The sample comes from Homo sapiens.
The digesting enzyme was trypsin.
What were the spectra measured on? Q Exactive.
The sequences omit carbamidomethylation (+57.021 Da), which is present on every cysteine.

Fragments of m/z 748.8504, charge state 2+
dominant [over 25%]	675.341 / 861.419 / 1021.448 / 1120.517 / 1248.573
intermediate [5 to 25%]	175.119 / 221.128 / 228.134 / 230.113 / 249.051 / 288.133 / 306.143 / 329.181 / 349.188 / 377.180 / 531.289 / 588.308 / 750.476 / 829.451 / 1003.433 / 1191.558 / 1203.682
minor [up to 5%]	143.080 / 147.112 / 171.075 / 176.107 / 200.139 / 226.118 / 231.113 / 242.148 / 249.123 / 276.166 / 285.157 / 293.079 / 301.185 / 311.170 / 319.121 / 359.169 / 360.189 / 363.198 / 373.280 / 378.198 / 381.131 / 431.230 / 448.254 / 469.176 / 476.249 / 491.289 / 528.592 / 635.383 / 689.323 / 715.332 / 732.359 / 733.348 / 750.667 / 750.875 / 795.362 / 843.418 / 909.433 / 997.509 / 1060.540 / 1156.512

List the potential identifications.
FTGAVCWSGPASTR
Estimated probability: 0.99
Lower-ranked matches: none found

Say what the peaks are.
175.12 y1; 221.13 a2; 226.12 int GPA; 228.13 int GAV; 230.11 int TGA; 231.11 b2-H2O; 249.12 b2; 276.17 y2; 288.13 b3-H2O; 306.14 b3; 329.18 int TGAV; 349.19 a4; 359.17 b4-H2O; 363.20 y3; 377.18 b4; 448.25 a5; 476.25 b5; 531.29 y5; 588.31 y6; 675.34 y7; 861.42 y8; 1003.43 y9-H2O; 1021.45 y9; 1120.52 y10; 1191.56 y11; 1248.57 y12